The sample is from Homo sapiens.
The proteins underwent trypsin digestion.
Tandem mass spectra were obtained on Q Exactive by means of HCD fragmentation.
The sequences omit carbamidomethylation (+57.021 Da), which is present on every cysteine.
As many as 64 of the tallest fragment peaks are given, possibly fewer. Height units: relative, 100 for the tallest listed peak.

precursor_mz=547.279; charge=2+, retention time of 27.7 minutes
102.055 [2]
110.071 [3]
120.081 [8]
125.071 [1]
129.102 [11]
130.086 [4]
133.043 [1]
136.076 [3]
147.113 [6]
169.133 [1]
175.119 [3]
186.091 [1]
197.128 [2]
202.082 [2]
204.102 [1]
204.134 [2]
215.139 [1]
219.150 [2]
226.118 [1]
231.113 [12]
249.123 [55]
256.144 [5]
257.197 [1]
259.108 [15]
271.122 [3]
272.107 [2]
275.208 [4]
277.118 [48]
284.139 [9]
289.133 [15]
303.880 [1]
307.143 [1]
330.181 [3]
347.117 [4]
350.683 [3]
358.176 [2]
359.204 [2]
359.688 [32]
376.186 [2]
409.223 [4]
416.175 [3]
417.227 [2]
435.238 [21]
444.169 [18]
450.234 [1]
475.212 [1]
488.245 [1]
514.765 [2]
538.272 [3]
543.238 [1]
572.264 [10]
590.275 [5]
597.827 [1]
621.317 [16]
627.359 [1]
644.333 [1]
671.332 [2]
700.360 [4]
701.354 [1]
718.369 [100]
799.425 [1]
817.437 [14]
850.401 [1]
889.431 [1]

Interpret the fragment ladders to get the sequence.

Neutral precursor mass: 1092.543 Da, from m/z 547.279 at charge 2+.

y ladder (C-terminus first), start = water + proton (19.018):
y1 147.113: +128.095 = K
y2 275.208: +128.095 = K
y3 435.238: +160.030 = C(+57.02)
y4 621.317: +186.079 = W
y5 718.369: +97.052 = P
y6 817.437: +99.068 = V
Going from the last y ion to the whole peptide (MH+): 276.11 = possibly E + F (order not shown)

The b ions, taken from the N-terminus, build up from a proton (1.007):
b2 277.118: +276.111 = possibly E + F (order not shown)
b3 376.186: +99.068 = V

Putting the steps together: (276.111 Da)VPWCKK. This is not a full sequence.

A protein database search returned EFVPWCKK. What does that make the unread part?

Gap 276.111 -> EF (276.111)
Its calculated mass is 1092.543 Da, and the precursor gives 1092.543.

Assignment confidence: almost certain
Ions assigned: 147.113 y1 +K, 275.208 y2 +K, 435.238 y3 +C, 621.317 y4 +W, 718.369 y5 +P, 359.688 y5^2, 817.437 y6 +V, 409.223 y6^2, 277.118 b2 +EF, 376.186 b3 +V, 129.102 y1-H2O, 130.086 y1-NH3, 257.197 y2-H2O, 417.227 y3-H2O, 259.108 b2-H2O, 358.176 b3-H2O, 102.055 a1, 249.123 a2, 538.272 precursor-H2O^2, 169.133 internal VP-CO, 197.128 internal VP, 256.144 internal PW-CO, 284.139 internal PW, 289.133 internal CK, 347.117 internal WC, 444.169 internal PWC, 475.212 internal WCK, 543.238 internal VPWC, 572.264 internal PWCK, 120.081 F immonium, 133.043 C(cam) immonium